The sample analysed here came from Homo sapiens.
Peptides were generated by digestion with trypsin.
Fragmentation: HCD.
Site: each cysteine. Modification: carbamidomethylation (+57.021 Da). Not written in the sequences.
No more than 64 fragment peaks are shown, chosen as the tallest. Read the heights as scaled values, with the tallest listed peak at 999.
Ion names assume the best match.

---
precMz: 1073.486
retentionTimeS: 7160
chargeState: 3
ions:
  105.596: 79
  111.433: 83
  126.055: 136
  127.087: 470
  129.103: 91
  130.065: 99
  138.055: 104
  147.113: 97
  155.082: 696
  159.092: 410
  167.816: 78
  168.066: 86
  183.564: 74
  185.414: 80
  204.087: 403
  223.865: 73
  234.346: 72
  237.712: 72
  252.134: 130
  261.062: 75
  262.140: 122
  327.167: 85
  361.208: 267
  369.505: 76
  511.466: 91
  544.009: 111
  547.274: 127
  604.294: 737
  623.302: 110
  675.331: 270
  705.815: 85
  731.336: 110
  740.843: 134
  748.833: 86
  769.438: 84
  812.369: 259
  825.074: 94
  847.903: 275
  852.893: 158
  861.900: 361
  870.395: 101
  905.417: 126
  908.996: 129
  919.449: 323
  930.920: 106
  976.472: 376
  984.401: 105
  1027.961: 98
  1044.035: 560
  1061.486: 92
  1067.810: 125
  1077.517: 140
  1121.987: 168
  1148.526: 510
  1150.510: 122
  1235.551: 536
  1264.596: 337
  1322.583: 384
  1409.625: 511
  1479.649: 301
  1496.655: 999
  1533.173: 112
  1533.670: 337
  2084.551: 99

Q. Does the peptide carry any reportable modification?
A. No, none.

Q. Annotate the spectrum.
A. 147.11 y1; 262.14 y2; 361.21 y3; 547.27 y5; 604.29 y6; 675.33 y7; 976.47 y10; 1148.53 y12; 1235.55 y13; 1322.58 y14; 1409.63 y15; 1496.66 y16; 748.83 y16++; 870.40 y19++; 155.08 b2; 252.13 b3; 919.45 b9; 1077.52 b11; 812.37 b16++; 861.90 b17++; 905.42 b18++; 1121.99 b23++; 1150.51 b24++; 129.10 y1-H2O; 623.30 b12-H2O++; 731.34 b14-H2O++; 852.89 b17-H2O++; 127.09 a2; 1067.81 precursor-NH3+++; 159.09 imm W

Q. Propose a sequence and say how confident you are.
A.
* GPPPPKSEEASWSESGVSSSSGDGPFAGGEVDK - confident

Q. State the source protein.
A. GRIP and coiled-coil domain-containing protein 1 (GCC1, Q96CN9), residues 124 to 156.

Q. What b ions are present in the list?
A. b2, b3, b9, b11, b16, b17, b18, b23 and b24.

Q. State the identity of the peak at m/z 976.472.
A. The identity of the m/z 976.472 peak is y10: the last 10 residues (GPFAGGEVDK), charge 1+.